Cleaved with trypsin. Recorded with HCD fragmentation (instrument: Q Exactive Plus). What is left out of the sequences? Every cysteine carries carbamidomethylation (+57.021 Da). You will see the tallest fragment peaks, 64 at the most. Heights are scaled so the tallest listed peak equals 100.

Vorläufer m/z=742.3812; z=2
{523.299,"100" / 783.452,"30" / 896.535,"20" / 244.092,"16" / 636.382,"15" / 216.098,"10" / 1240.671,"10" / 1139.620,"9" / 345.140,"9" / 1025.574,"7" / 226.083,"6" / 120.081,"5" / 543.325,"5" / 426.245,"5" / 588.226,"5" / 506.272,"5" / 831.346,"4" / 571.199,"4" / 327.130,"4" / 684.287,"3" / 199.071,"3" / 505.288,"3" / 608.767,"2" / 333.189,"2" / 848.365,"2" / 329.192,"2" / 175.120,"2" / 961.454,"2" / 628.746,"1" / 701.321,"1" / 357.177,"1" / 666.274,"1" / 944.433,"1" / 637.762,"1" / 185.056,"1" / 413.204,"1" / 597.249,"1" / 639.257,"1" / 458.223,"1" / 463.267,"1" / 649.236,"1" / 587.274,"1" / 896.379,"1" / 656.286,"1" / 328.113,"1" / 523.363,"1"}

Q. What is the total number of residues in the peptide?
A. It contains 13 residues.

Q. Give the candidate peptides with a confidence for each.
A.
1. NETNELFIPPGPR, 99%

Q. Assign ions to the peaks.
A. 120.081 [F immonium] | 175.120 [y1] | 216.098 [a2] | 226.083 [b2-H2O] | 244.092 [b2] | 327.130 [b3-H2O] | 328.113 [b3-NH3] | 329.192 [y3] | 345.140 [b3] | 357.177 [int(NEL)] | 426.245 [y4] | 458.223 [int(TNEL)] | 506.272 [y5-NH3] | 523.299 [y5] | 571.199 [b5-NH3] | 588.226 [b5] | 636.382 [y6] | 684.287 [b6-NH3] | 783.452 [y7] | 831.346 [b7-NH3] | 896.535 [y8] | 944.433 [b8-NH3] | 961.454 [b8] | 1025.574 [y9] | 1139.620 [y10] | 1240.671 [y11]